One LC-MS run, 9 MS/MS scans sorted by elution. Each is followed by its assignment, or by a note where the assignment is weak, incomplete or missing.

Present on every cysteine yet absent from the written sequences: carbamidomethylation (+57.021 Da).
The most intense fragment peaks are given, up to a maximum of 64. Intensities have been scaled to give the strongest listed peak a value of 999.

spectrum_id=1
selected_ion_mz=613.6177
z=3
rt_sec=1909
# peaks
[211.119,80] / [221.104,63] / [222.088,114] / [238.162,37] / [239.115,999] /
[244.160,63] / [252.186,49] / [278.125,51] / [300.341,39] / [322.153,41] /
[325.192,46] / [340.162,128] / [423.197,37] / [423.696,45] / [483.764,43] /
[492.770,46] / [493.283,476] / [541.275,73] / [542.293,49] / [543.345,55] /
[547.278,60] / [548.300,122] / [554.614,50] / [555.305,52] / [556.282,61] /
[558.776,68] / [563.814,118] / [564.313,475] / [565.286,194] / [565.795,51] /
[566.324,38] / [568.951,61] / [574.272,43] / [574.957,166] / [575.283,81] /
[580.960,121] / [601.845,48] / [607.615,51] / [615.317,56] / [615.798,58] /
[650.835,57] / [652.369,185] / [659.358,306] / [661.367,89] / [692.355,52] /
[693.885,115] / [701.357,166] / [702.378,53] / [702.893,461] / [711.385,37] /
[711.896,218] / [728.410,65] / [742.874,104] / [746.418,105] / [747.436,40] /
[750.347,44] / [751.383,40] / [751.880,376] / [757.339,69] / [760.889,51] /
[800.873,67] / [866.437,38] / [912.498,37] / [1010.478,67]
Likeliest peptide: THTTALAGR[+6.0201]S[+79.9663]PS[+79.9663]PASGR[+6.0201] - confident, 99%
Molecular formula: C56[13C]12H117N25O30P2
Neutral mass: 1837.831 Da
Labelled peaks: a2 at 211.119, y2 at 238.162, b2 at 239.115, b3-H2O at 322.153, y3 at 325.192, b3 at 340.162, b4-H2O at 423.197, b10-H3PO4++ at 492.770, y5 at 493.283, y11-H3PO4++ at 558.776, precursor-H3PO4+++ at 580.960, precursor-H2O+++ at 607.615, y12-H3PO4++ at 615.317, y13-H3PO4++ at 650.835, y7-H3PO4 at 659.358, y14-H3PO4++ at 701.357, y14++ at 750.347, y15-H3PO4++ at 751.880, y7 at 757.339, y15++ at 800.873

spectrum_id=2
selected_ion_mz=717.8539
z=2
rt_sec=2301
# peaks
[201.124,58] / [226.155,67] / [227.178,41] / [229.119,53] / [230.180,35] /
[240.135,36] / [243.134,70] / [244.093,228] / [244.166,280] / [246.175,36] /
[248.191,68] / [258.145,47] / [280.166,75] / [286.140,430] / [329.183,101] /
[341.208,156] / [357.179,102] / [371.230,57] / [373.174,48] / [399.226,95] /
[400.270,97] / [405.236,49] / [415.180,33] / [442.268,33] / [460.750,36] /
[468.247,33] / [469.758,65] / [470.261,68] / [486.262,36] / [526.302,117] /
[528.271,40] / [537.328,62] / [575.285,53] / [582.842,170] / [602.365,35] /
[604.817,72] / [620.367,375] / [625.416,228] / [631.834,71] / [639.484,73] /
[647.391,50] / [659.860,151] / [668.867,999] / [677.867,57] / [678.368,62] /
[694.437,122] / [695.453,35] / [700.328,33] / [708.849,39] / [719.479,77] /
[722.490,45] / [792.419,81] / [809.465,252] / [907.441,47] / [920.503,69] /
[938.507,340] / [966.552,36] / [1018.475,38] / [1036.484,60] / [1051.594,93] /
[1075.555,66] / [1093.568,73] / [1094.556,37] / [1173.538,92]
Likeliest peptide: GDLLEDS[+79.9663]PKRPK - confident, 99%
Molecular formula: C58H100N17O23P
Neutral mass: 1433.693 Da
Labelled peaks: int. DL-CO at 201.124, y2-H2O at 226.155, int. LL at 227.178, int. DL at 229.119, int. LE at 243.134, y2 at 244.166, a3 at 258.145, b3 at 286.140, a4 at 371.230, b4 at 399.226, y3 at 400.270, y7-H3PO4++ at 405.236, y8-H3PO4++ at 469.758, y8-H3PO4++ M+1 at 470.261, y9-H3PO4++ at 526.302, b5 at 528.271, y9++ at 575.285, y10-H3PO4++ at 582.842, y5 at 625.416, y10++ at 631.834, precursor-H3PO4++ at 668.867, y6-H3PO4 at 694.437, precursor-H2O++ at 708.849, y6 at 792.419, y7-H3PO4 at 809.465, y7 at 907.441, y8-H3PO4 at 938.507, y8-H2O at 1018.475, y8 at 1036.484, y9-H3PO4 at 1051.594, b10-H3PO4 at 1093.568, b10-H2O at 1173.538

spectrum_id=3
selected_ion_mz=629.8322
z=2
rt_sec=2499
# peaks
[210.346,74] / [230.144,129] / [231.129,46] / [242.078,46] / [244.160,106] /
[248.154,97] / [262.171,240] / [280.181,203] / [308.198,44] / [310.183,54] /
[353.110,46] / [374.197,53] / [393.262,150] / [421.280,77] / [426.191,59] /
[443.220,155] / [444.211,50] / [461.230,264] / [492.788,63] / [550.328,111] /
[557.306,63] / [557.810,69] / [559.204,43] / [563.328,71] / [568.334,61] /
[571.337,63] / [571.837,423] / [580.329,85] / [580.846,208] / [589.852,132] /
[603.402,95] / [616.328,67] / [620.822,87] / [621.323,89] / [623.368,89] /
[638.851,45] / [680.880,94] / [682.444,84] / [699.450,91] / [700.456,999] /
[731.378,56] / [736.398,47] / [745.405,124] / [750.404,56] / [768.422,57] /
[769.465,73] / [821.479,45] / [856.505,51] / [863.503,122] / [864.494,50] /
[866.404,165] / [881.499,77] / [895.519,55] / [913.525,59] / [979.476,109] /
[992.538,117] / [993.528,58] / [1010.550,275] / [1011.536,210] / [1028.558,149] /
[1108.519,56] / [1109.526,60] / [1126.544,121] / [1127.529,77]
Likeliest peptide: K[+4.0251]DGSS[+79.9663]PPLLEK[+4.0251] - fairly confident, 90%; K[+4.0251]DGS[+79.9663]SPPLLEK[+4.0251] - doubtful, 10%
The doubt is over which residue is modified.
Molecular formula: C51H80[2H]8N13O21P
Neutral mass: 1257.650 Da
Labelled peaks (best match): b2-H2O at 230.144, b2-NH3 at 231.129, b2 at 248.154, y2-H2O at 262.171, y2 at 280.181, int. PPL at 308.198, b4-H2O at 374.197, y3 at 393.262, int. PPLL at 421.280, b5-H3PO4 at 461.230, b5 at 559.204, precursor-H3PO4++ at 580.846, y5 at 603.402, precursor-H2O++ at 620.822, precursor-NH3++ at 621.323, y6-H2O at 682.444, y6 at 700.456, b8-H3PO4 at 768.422, y7-H3PO4 at 769.465, y8-H3PO4 at 856.505, b8 at 866.404, b9-H3PO4 at 881.499, y9-H3PO4 at 913.525, b9 at 979.476, b10-H3PO4 at 1010.550, y10-H3PO4 at 1028.558, b10 at 1108.519, y10-NH3 at 1109.526, y10 at 1126.544

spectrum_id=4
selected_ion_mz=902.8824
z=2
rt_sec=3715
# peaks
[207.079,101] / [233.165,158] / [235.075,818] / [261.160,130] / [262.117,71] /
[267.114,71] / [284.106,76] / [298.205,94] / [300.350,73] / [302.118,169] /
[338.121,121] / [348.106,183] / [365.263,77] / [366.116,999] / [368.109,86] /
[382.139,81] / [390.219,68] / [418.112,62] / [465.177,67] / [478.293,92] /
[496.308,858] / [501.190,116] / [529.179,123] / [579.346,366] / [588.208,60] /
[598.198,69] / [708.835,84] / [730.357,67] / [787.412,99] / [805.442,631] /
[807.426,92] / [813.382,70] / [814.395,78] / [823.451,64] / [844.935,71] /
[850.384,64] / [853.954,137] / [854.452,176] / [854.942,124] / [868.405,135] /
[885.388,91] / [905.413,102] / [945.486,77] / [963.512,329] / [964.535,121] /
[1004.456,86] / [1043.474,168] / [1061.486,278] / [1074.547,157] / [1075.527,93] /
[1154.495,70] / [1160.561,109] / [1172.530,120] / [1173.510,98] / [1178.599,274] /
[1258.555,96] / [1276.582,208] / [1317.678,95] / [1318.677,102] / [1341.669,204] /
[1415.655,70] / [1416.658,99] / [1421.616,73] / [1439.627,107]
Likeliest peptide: M[+15.9949]SMYSQGTPET[+79.9663]PTFK[+4.0251] - fairly confident, 95%
Molecular formula: C74H110[2H]4N17O29PS2
Neutral mass: 1803.750 Da
Labelled peaks: a2 at 207.079, b2 at 235.075, y2 at 298.205, b3-CH4SO at 302.118, a3 at 338.121, b3-H2O at 348.106, b3 at 366.116, b4-CH4SO at 465.177, y4-H2O at 478.293, y4 at 496.308, b4 at 529.179, y5-H3PO4 at 579.346, b5-H2O at 598.198, y7-H3PO4 at 805.442, y9-H3PO4 at 963.512, y8 at 1004.456, y9-H2O at 1043.474, y9 at 1061.486, y10-NH3 at 1172.530, y11-H3PO4 at 1178.599, y11-H2O at 1258.555, y11 at 1276.582, y12-H3PO4 at 1341.669, y12-H2O at 1421.616, y12 at 1439.627

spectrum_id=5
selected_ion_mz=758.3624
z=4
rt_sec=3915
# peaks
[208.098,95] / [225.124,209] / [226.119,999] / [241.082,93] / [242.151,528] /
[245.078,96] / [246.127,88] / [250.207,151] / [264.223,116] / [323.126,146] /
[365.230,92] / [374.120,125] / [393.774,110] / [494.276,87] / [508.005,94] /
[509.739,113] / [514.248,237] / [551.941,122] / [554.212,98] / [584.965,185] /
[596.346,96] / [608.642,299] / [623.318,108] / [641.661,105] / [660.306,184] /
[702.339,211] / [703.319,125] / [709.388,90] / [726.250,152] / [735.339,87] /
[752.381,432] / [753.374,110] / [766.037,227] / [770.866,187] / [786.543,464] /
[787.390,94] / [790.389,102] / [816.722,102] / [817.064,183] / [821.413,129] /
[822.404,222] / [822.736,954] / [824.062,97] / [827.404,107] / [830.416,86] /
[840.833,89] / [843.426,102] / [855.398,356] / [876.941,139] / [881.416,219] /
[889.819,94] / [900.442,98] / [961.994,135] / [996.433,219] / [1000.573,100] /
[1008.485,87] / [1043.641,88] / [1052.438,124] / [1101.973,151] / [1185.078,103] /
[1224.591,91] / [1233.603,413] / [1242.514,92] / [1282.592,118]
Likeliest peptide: IQPQPPDEDGDHS[+79.9663]DK[+4.0251]EDEQPQVVVLK[+4.0251] - tentative, 60%
Neutral mass: 3029.420 Da
Labelled peaks: b2-NH3 at 225.124, b2 at 242.151, y2 at 264.223, int. EDE at 374.120, y7++ at 393.774, int. PPDED at 554.212, y7 at 786.543, y22+++ at 855.398, y9 at 1043.641, y21-H3PO4++ at 1185.078, y22-H3PO4++ at 1233.603, y22++ at 1282.592

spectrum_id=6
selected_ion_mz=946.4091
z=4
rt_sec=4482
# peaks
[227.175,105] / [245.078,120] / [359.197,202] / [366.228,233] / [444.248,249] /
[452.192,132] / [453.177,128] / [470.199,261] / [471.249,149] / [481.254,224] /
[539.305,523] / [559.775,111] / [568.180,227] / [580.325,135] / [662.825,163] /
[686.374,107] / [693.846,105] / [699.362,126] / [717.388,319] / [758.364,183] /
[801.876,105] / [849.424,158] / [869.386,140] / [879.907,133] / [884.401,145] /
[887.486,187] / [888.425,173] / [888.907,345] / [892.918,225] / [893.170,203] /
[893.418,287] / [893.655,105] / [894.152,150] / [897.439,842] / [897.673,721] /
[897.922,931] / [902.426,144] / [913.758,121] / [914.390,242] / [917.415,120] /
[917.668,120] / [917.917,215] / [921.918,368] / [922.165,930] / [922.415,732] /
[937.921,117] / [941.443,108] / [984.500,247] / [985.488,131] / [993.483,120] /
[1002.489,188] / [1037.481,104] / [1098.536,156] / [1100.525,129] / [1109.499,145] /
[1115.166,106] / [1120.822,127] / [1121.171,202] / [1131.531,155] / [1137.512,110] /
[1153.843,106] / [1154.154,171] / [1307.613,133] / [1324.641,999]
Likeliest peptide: ILDELDK[+4.0251]DDSTHESLS[+79.9663]QES[+79.9663]ESEEDGIHVDSQK[+4.0251] - doubtful, 30%; ILDELDK[+4.0251]DDSTHESLS[+79.9663]QESES[+79.9663]EEDGIHVDSQK[+4.0251] - doubtful, 30%; ILDELDK[+4.0251]DDSTHESLSQES[+79.9663]ES[+79.9663]EEDGIHVDSQK[+4.0251] - doubtful, 20%
The doubt is over which residue is modified.
Neutral mass: 3781.607 Da
Labelled peaks (best match): b2 at 227.175, y6++ at 359.197, y3 at 366.228, y8++ at 444.248, b4 at 471.249, y4 at 481.254, y5 at 580.325, b12++ at 693.846, b6 at 699.362, y6 at 717.388, b13++ at 758.364, b14++ at 801.876, b15-H2O++ at 849.424, y8 at 887.486, b16-H3PO4++ at 892.918, b16-H3PO4++ M+1 at 893.418, precursor-H3PO4++++ at 921.918, precursor-H3PO4++++ M+1 at 922.165, precursor-H3PO4++++ M+2 at 922.415, y9-H2O at 984.500, y9-NH3 at 985.488, b10-NH3 at 1131.531

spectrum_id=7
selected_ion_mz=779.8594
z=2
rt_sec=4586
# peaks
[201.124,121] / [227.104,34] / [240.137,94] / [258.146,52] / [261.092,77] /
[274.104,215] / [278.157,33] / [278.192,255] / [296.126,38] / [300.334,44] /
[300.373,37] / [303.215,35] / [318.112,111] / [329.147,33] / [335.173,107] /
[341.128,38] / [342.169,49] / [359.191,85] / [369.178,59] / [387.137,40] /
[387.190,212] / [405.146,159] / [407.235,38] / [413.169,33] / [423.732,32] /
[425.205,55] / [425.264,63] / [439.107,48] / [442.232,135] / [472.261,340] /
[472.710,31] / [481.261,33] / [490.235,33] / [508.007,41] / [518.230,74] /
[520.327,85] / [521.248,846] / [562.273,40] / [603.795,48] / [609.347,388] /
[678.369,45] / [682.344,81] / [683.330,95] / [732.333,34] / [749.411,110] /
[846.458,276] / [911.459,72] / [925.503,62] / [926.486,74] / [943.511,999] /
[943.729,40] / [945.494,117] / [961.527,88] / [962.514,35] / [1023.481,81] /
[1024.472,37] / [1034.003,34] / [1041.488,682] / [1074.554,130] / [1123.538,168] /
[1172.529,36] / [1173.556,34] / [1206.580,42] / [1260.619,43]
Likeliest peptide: LSGEMPPAS[+79.9663]PSFPR[+6.0201] - confident, 99%
Molecular formula: C59[13C]6H102N17O23PS
Neutral mass: 1557.704 Da
Labelled peaks: b2 at 201.124, b3-H2O at 240.137, b3 at 258.146, int. EM at 261.092, int. SGE at 274.104, y2 at 278.192, int. GEM at 318.112, a4 at 359.191, b4-H2O at 369.178, b4 at 387.190, int. SGEM at 405.146, y8-H3PO4++ at 423.732, y3 at 425.264, y9-H3PO4++ at 472.261, a5 at 490.235, b5 at 518.230, y9++ at 521.248, y5 at 609.347, y6-H3PO4 at 678.369, y7-H3PO4 at 749.411, y8-H3PO4 at 846.458, y9-H3PO4 at 943.511, y9-H2O at 1023.481, y9-NH3 at 1024.472, y9 at 1041.488, y10-H3PO4 at 1074.554, y10 at 1172.529, y12-H3PO4 at 1260.619

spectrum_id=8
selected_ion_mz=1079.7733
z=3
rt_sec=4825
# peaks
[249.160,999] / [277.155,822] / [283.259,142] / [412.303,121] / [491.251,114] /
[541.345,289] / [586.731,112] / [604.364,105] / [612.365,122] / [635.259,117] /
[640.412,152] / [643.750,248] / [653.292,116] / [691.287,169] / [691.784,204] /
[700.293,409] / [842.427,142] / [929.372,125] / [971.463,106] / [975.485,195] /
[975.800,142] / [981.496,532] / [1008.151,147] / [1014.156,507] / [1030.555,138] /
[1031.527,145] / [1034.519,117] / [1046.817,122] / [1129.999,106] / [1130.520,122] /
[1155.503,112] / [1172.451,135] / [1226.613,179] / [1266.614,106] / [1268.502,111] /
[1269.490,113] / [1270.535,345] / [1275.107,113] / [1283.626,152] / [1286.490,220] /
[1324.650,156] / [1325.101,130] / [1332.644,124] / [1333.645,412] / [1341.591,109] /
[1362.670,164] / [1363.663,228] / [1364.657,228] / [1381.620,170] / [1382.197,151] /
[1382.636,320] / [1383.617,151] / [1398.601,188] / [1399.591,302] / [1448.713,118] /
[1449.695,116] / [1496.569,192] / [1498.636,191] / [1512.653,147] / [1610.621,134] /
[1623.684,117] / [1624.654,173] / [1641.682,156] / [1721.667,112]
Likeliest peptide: EGHSLEM[+15.9949]ENENLVENGADS[+79.9663]DEDDNSFLK[+4.0251] - confident, 99%
Molecular formula: C127H190[2H]4N35O60PS
Neutral mass: 3236.298 Da
Labelled peaks: b10++ at 586.731, y5 at 612.365, b11++ at 643.750, b6 at 653.292, b12-H2O++ at 691.287, b12-NH3++ at 691.784, b12++ at 700.293, y7 at 842.427, b8 at 929.372, y8 at 971.463, y10-H3PO4 at 1155.503, b10 at 1172.451, b11-H2O at 1268.502, b11-NH3 at 1269.490, y11-H3PO4 at 1270.535, b11 at 1286.490, y12-H3PO4 at 1341.591, y13-H3PO4 at 1398.601, b12 at 1399.591, y13 at 1496.569, b13 at 1498.636, y14-H3PO4 at 1512.653, y14 at 1610.621, y15-H3PO4 at 1641.682, y15-H2O at 1721.667

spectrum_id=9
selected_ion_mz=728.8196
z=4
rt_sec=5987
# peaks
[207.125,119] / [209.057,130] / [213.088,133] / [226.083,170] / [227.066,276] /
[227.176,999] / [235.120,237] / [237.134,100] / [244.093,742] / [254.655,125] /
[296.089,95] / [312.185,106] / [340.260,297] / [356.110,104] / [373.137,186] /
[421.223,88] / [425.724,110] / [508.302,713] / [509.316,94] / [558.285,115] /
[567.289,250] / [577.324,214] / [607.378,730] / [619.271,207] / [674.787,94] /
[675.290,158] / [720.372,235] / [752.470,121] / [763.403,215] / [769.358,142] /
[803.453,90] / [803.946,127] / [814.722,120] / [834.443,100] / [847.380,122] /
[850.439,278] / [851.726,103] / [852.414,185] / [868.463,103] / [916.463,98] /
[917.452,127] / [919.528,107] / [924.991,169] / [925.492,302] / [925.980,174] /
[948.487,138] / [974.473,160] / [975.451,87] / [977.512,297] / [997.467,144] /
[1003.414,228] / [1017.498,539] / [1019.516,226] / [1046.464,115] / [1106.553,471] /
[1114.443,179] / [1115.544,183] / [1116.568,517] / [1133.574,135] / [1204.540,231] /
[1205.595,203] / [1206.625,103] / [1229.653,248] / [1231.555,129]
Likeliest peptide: DQEPDVHYDFEPHVSANAWS[+79.9663]PVMR[+6.0201] - confident, 99%
Molecular formula: C119[13C]6H177N34O43PS
Neutral mass: 2911.249 Da
Labelled peaks: b2-H2O at 226.083, b2-NH3 at 227.066, b2 at 244.093, y4++ at 254.655, y2 at 312.185, b3-NH3 at 356.110, b3 at 373.137, int. PHVS at 421.223, y4 at 508.302, y5-H3PO4 at 577.324, y13-H3PO4++ at 720.372, y6-H3PO4 at 763.403, y13++ at 769.358, y7-H3PO4 at 834.443, y21+++ at 847.380, y8-H3PO4 at 948.487, y17-H3PO4++ at 997.467, y9-H3PO4 at 1019.516, y8 at 1046.464, y10-H3PO4 at 1106.553, y19-H3PO4++ at 1115.544, y10 at 1204.540

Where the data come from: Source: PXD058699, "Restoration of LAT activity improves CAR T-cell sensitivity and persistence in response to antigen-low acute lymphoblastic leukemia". The sample under study is from Homo sapiens. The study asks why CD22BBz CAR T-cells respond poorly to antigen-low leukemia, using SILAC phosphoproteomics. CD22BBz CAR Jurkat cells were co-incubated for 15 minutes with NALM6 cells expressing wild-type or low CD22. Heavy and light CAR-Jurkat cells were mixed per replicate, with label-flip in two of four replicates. Recorded for this sample: strain: Jurkat (CD22BBz CAR clone) co-incubated with NALM6; material: cells; time: 15 min co-incubation; extract: phosphopeptides (TiO2 and Fe-NTA enrichment); fraction: high pH fraction 11. Protein digestion was performed with trypsin. The measurements used Q Exactive HF-X as the mass spectrometer and HCD for fragmentation.